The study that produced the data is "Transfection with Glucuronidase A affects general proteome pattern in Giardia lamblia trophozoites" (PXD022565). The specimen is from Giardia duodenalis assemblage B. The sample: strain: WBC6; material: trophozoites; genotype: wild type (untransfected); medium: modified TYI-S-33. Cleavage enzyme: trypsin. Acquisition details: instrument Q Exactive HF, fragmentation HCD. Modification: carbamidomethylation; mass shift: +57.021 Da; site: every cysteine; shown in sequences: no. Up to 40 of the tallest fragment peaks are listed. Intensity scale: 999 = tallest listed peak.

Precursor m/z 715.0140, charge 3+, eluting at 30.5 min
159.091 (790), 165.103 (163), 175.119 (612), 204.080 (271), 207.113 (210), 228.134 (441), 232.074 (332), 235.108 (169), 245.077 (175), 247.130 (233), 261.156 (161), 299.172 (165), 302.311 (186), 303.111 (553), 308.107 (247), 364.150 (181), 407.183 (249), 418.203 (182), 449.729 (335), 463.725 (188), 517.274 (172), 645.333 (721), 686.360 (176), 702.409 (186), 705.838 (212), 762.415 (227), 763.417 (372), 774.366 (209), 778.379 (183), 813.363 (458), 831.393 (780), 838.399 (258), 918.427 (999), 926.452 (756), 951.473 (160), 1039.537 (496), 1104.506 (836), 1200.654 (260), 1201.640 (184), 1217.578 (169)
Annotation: 175.119 -> y1 +R | 418.203 -> y3 +QD | 517.274 -> y4 +V | 645.333 -> y6 +GA | 774.366 -> y7 +E | 831.393 -> y8 +G | 918.427 -> y9 +S | 1104.506 -> y10 +W | 1217.578 -> y11 +I | 813.363 -> b6 | 407.183 -> b6++ | 926.452 -> b7 +I | 463.725 -> b7++ | 1039.537 -> b8 +I | 778.379 -> b13++ | 228.134 -> internal VQ | 299.172 -> internal AVQ | 159.091 -> imm. W
Best match: YQQHQQIIWSGEGAVQDR, confident, 99%
Monoisotopic mass: 2142.0243 Da | Error: -1.9 ppm | Matched intensity: 62% | Backbone bonds with an ion: 11 of 17 | Measured neutral mass: 2142.020 Da | Order not fixed by the main ion series: Y1-Q6, Q16-D17